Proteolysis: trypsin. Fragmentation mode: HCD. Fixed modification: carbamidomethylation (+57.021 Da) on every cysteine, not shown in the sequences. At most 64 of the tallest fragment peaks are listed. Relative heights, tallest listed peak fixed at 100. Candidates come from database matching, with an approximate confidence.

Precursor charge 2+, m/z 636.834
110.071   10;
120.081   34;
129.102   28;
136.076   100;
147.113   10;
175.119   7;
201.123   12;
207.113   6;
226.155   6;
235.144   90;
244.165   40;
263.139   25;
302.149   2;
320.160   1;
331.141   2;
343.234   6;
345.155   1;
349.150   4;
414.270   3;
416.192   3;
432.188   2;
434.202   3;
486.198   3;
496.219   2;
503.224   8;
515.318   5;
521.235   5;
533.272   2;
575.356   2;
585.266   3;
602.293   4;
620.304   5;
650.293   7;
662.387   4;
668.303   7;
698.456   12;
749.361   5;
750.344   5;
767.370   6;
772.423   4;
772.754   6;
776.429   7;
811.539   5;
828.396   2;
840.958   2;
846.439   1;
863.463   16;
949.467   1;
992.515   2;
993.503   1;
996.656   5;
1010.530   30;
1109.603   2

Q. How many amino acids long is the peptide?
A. Length: 11 residues.

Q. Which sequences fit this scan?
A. YVFSNFTAVPK (prob. 99%)

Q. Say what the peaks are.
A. [(120.081, "imm F"), (129.102, "y1-H2O"), (136.076, "imm Y"), (147.113, "y1"), (226.155, "y2-H2O"), (235.144, "a2"), (244.165, "y2"), (263.139, "b2"), (302.149, "internal-FTA-H2O"), (320.160, "internal-FTA"), (331.141, "internal-FSN-H2O"), (343.234, "y3"), (349.150, "internal-FSN"), (414.270, "y4"), (434.202, "internal-NFTA"), (496.219, "internal-FSNF"), (515.318, "y5"), (662.387, "y6"), (776.429, "y7"), (846.439, "y8-NH3"), (863.463, "y8"), (992.515, "y9-H2O"), (993.503, "y9-NH3"), (1010.530, "y9"), (1109.603, "y10")]

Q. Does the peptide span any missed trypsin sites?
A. None present.

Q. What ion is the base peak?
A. m/z: 136.076 | Ion: imm Y | Description: the immonium ion of tyrosine

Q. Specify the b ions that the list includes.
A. b2.

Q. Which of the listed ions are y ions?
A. y1, y2, y3, y4, y5, y6, y7, y8, y9 and y10.